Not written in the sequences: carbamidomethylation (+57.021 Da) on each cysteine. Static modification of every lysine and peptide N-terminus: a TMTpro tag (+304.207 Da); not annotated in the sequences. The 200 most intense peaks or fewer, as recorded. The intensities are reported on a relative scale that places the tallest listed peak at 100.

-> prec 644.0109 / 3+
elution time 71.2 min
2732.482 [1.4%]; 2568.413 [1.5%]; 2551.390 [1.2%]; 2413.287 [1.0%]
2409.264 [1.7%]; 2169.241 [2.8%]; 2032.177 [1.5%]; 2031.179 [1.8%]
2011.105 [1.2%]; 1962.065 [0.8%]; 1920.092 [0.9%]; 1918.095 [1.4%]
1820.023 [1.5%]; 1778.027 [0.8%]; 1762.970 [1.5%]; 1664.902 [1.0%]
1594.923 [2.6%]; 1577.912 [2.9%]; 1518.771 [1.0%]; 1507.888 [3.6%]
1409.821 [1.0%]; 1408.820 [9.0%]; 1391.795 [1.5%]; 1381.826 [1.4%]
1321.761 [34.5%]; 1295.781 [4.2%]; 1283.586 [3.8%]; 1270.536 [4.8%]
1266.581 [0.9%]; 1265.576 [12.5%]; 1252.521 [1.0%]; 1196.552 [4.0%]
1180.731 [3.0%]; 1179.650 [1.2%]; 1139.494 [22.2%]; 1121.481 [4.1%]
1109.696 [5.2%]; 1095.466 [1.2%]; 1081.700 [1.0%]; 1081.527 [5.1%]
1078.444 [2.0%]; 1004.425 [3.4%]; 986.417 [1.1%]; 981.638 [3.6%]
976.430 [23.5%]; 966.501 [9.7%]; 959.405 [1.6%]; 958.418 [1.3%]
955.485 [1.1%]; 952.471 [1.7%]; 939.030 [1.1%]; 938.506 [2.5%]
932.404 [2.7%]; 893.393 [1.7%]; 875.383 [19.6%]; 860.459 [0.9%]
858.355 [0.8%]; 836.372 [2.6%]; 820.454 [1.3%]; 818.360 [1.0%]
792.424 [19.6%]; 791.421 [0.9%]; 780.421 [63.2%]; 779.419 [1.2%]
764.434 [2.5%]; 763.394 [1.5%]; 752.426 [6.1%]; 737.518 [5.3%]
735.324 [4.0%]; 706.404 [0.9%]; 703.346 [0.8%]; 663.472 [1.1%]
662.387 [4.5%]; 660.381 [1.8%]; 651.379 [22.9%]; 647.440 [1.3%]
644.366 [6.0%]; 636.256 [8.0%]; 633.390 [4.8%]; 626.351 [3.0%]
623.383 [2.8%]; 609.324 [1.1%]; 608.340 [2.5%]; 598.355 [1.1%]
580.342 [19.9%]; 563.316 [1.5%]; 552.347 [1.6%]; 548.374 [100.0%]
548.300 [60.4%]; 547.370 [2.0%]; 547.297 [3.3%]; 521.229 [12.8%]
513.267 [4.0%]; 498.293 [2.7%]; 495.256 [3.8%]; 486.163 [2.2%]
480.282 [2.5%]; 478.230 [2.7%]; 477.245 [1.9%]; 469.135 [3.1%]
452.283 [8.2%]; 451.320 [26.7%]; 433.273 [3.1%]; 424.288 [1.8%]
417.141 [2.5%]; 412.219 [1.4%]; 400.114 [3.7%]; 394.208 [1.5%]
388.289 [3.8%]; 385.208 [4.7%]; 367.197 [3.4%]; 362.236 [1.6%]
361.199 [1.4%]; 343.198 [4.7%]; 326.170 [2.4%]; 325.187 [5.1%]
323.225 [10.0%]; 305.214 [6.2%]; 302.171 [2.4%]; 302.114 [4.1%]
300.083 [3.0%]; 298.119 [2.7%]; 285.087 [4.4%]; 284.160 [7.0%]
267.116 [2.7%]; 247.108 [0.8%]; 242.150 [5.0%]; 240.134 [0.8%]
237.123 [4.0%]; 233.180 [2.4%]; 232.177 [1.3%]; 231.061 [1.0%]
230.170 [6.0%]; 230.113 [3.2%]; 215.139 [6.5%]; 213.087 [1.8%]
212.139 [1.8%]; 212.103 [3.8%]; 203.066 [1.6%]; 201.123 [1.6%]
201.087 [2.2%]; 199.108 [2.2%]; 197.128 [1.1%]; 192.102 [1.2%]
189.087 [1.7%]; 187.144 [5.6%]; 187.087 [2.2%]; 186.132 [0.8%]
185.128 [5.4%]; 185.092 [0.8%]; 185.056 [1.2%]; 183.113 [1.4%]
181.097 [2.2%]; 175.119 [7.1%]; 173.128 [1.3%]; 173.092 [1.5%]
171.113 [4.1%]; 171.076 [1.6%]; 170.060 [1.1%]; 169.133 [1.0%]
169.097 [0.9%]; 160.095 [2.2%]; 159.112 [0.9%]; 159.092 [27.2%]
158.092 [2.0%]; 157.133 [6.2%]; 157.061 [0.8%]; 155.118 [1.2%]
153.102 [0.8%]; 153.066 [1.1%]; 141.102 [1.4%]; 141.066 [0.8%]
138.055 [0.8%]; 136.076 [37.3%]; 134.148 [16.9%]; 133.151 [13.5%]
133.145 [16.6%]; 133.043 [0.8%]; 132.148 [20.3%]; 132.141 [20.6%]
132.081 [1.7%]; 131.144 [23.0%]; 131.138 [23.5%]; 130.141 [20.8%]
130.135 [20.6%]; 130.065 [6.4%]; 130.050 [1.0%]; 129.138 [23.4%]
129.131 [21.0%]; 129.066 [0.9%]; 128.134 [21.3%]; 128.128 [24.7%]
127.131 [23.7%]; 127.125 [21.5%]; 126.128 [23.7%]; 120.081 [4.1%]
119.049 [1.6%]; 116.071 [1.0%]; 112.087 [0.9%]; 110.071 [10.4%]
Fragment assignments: 120.08: imm F | 126.13: tag reporter | 127.13: tag reporter | 127.13: tag reporter | 128.13: tag reporter | 128.13: tag reporter | 129.13: tag reporter | 129.14: tag reporter | 130.14: tag reporter | 130.14: tag reporter | 131.14: tag reporter | 131.14: tag reporter | 132.14: tag reporter | 132.15: tag reporter | 133.15: tag reporter | 133.15: tag reporter | 134.15: tag reporter | 159.09: imm W | 160.10: imm W+i | 284.16: int(SVP) | 305.21: intact tag | 417.14: int(WDD) | 424.29: a1 | 451.32: y1 | 452.28: b1 | 548.37: y2 | 552.35: a2 | 563.32: b2-NH3 | 580.34: b2 | 623.38: a3 | 647.44: y3 | 651.38: b3 | 752.43: a4 | 763.39: b4-NH3 | 780.42: b4 | 938.51: a5 | 966.50: b5 | 1081.53: b6 | 1196.55: b7 | 1265.58: b8-H2O | 1266.58: b8-H2O+i | 1283.59: b8
Potential peptides:
1. FQAEWDDSVPK: very strong
Modified residues: only the fixed ones
Formula: C76[13C]14H134N16[15N]4O26
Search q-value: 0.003
Species: Rattus norvegicus
Measured neutral mass: 1929.011 Da
Specificity: one end was not made by the enzyme
Order not shown by the fragments: none

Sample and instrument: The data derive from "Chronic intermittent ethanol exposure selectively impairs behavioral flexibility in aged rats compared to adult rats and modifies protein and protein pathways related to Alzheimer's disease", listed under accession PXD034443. Sample species: Rattus norvegicus. Sample details: material: hippocampus; time: young adult (8 weeks old at start); tmt mix: ethanol gavage and water gavage rats; fraction: 23. enzyme=trypsin. Analysis was carried out on Q Exactive HF.